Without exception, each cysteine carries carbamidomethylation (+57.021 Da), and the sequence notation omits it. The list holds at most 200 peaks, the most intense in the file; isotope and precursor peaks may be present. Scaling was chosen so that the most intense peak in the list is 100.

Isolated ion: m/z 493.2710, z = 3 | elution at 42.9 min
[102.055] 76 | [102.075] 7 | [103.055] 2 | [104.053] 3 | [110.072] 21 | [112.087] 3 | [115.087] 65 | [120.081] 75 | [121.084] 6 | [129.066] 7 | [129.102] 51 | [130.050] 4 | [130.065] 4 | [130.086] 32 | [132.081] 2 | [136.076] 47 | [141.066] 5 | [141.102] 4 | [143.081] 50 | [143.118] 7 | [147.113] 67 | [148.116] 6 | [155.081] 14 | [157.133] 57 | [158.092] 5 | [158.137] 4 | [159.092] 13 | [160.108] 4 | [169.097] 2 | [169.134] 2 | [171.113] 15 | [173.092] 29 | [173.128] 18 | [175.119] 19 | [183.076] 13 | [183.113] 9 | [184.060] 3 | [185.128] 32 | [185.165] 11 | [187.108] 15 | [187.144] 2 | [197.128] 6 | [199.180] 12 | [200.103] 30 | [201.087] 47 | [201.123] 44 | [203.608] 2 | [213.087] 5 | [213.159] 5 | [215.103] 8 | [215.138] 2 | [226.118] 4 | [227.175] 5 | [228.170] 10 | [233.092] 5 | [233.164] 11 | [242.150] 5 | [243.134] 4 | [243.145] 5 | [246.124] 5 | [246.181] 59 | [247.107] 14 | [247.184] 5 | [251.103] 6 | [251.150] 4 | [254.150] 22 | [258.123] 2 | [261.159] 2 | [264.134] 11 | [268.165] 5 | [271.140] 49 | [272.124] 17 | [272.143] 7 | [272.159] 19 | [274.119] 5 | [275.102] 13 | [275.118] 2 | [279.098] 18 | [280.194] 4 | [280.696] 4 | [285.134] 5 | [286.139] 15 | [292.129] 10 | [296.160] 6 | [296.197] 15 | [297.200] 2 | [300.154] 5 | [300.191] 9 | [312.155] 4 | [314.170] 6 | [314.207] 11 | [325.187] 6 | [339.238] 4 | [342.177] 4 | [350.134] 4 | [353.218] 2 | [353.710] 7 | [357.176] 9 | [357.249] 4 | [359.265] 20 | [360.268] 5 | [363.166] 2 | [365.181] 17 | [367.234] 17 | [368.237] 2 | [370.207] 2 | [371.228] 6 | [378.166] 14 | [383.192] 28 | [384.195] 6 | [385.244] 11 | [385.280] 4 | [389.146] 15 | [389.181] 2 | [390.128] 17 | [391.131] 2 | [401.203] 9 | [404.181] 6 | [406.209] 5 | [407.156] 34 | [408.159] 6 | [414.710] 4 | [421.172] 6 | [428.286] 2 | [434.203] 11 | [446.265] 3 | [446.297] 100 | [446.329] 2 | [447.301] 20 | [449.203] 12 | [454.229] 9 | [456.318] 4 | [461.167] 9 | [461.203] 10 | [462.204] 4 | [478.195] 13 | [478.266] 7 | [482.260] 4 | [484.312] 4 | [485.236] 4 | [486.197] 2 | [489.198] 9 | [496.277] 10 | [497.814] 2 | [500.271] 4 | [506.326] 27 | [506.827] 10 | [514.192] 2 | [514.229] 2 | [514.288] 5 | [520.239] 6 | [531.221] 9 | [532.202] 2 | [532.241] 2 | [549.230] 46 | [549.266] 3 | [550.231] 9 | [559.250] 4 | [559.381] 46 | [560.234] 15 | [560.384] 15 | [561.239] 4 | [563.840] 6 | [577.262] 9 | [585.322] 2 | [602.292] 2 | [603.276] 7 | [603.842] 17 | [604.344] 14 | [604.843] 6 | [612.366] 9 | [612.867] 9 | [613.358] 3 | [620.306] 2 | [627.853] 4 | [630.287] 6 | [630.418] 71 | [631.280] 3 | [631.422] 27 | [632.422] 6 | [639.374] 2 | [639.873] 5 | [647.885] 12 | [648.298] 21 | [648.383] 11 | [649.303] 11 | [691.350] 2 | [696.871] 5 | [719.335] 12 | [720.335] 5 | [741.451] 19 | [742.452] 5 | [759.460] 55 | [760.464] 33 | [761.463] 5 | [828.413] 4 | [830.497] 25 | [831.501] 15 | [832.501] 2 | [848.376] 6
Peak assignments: 147.113 y1+ +K; 246.181 y2+ +V; 359.265 y3+ +L; 446.297 y4+ +S; 559.381 y5+ +I; 280.194 y5++; 630.418 y6+ +A; 759.460 y7+ +E; 830.497 y8+ +A; 143.081 b2+ +AA; 271.140 b3+ +Q; 434.203 b4+ +Y; 549.230 b5+ +D; 648.298 b6+ +V; 719.335 b7+ +A; 848.376 b8+ +E; 129.102 y1-H2O+; 130.086 y1-NH3+; 228.170 y2-H2O+; 428.286 y4-H2O+; 215.138 y4-NH3++; 741.451 y7-H2O+; 371.228 y7-H2O++; 514.288 y10-NH3++; 531.221 b5-H2O+; 532.202 b5-NH3+; 630.287 b6-H2O+; 115.087 a2+; 243.145 a3+; 406.209 a4+; 620.306 a6+; 254.150 AIS-H2O internal; 272.124 AEA internal; 272.159 AIS internal; 286.139 DVA internal; 296.160 EAI-H2O internal; 296.197 ISL-H2O internal; 300.154 VAE internal; 300.191 SLV internal; 314.170 EAI internal; 314.207 ISL internal; 363.166 AQY internal; 378.166 YDV internal; 385.244 AISL internal; 401.203 EAIS internal; 407.156 QYD internal; 449.203 YDVA internal; 478.195 AQYD internal; 102.055 E immonium; 136.076 Y immonium; 148.116 y1+ iso1; 247.184 y2+ iso1; 272.143 b3+ iso1; 297.200 ISL-H2O internal iso1; 360.268 y3+ iso1; 408.159 QYD internal iso1; 447.301 y4+ iso1; 550.231 b5+ iso1; 560.384 y5+ iso1; 631.422 y6+ iso1; 632.422 y6+ iso2; 649.303 b6+ iso1; 720.335 b7+ iso1; 742.452 y7-H2O+ iso1; 760.464 y7+ iso1; 761.463 y7+ iso2; 831.501 y8+ iso1; 832.501 y8+ iso2
Best hit: AAQYDVAEAISLVK
Assignment confidence: almost certain
Other candidates: n/a
Formula: C66H108N16O22
Explained intensity: 54%
Cleavages seen: 12 of 13
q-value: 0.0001
From protein: Large ribosomal subunit protein uL1 (rplA, C7G6S5)
Protein positions: 17-30
Precursor neutral mass: 1476.791 Da
Order not fixed by the main ion series: none

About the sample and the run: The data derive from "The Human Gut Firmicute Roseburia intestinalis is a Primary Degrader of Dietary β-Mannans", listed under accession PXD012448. Sample from Roseburia intestinalis L1-82. Recorded for this sample: strain: L1-82; genome: PRJNA30005; medium: YCFA with 0.5% glucose; time: mid-exponential phase. Protein cleavage by trypsin. The fragmentation method was HCD, and the measurements were made on Q Exactive.